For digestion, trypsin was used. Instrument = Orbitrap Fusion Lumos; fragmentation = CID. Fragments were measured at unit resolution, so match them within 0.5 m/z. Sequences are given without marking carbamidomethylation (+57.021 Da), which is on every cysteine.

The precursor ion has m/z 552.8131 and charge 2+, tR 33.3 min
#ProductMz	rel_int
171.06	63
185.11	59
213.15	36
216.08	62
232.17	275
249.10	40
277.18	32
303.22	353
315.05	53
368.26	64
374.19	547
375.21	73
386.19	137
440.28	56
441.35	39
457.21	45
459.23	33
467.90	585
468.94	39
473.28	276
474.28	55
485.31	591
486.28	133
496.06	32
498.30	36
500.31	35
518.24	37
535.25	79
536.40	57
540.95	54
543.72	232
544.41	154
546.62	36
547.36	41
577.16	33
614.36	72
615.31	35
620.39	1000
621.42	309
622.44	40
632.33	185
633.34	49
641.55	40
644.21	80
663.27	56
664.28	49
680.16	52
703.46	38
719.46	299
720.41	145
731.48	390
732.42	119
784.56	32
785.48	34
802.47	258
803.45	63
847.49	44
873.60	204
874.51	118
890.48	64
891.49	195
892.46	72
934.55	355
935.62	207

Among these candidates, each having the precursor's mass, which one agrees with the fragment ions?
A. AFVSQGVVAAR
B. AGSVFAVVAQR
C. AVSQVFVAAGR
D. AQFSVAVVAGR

Answer: C (AVSQVFVAAGR).

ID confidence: 99%
What each peak is: 171.06: b2, 232.17: y2, 303.22: y3, 368.26: b4-H2O, 374.19: y4, 375.21: y4 isotope, 386.19: b4, 467.90: y9++, 473.28: y5, 474.28: y5 isotope, 485.31: b5, 486.28: b5 isotope, 543.72: precursor-H2O++, 614.36: b6-H2O, 620.39: y6, 621.42: y6 isotope, 632.33: b6, 633.34: b6 isotope, 703.46: a7, 719.46: y7, 720.41: y7 isotope, 731.48: b7, 732.42: b7 isotope, 784.56: b8-H2O, 785.48: b8-NH3, 802.47: b8, 803.45: b8 isotope, 847.49: y8, 873.60: b9, 874.51: b9 isotope, 934.55: y9, 935.62: y9 isotope